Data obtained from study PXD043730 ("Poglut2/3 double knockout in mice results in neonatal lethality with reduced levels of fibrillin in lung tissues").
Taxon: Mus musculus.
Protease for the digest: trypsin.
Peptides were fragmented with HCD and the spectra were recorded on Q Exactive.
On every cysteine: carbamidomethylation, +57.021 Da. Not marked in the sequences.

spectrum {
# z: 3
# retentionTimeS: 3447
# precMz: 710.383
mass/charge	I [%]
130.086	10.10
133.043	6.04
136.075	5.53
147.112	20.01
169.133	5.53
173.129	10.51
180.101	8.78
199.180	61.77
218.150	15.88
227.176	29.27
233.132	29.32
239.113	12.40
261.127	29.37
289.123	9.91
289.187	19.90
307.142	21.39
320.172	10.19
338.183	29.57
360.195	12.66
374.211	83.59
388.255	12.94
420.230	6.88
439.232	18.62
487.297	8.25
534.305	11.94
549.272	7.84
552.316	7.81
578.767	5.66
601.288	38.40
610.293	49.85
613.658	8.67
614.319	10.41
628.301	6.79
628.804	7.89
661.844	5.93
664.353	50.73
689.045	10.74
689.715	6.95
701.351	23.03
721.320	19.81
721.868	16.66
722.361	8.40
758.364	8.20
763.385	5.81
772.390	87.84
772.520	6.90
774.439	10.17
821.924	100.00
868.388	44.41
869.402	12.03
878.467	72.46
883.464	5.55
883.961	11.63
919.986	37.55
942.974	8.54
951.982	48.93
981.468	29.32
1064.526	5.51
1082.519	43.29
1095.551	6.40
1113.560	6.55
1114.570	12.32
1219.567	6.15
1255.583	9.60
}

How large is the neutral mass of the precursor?
Take the m/z, subtract 1.00728, multiply what remains by 3, and you get 2128.127 Da.

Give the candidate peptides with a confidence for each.
IIM(+15.99)IVTDGRPQDSVAEVAAK
Match confidence: 0.99

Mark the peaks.
y1-NH3+ 130.086; y1+ 147.112; a2+ 199.180; y2+ 218.150; b2+ 227.176; int IM(+15.99)-CO 233.132; int IM(+15.99) 261.127; y3+ 289.187; int M(+15.99)IV 360.195; b3+ 374.211; y4+ 388.255; b4+ 487.297; y11-NH3++ 549.272; y13++ 664.353; precursor-CH4SO+++ 689.045; b13++ 721.868; y15-H2O++ 763.385; y15++ 772.390; y8+ 774.439; y16++ 821.924; y17++ 878.467; y18-CH4SO++ 919.986; y18-H2O++ 942.974; y18++ 951.982; y11+ 1114.570
Another precursor seems to contribute: SLHTLFGDELCK (2+, m/z 710.35): y2+ 307.142; b3+ 338.183; y3+ 420.230; b4+ 439.232; b5+ 552.316; y6+ 721.320; y7+ 868.388; y8+ 981.468; y9+ 1082.519; b10+ 1113.560